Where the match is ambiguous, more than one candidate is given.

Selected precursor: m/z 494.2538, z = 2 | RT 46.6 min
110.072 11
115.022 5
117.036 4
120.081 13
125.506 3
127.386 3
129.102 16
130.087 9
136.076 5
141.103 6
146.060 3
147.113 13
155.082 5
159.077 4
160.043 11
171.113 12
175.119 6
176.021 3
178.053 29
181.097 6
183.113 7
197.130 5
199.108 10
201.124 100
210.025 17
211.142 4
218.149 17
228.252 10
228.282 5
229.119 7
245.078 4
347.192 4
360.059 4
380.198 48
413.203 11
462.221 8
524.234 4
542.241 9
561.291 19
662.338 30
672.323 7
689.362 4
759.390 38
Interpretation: DLPTVDEAK
Estimated confidence: 99%
Modifications: none | Chemical formula: C42H70N10O17 | Error: +1.0 ppm | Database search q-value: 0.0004 | Stretches of unproven order: D1-L2
Fragment assignments:
  129.10 y1-H2O
  130.09 y1-NH3
  147.11 y1
  171.11 internal PT-CO
  181.10 internal PT-H2O
  199.11 internal PT
  201.12 a2
  218.15 y2
  229.12 b2
  245.08 internal DE
  347.19 y3
  380.20 y7++
  413.20 internal PTVD
  462.22 y4
  561.29 y5
  662.34 y6
  759.39 y7

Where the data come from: Derived from Temnothorax nylanderi. Enzyme: trypsin. MS/MS on Q Exactive HF, fragmentation by HCD.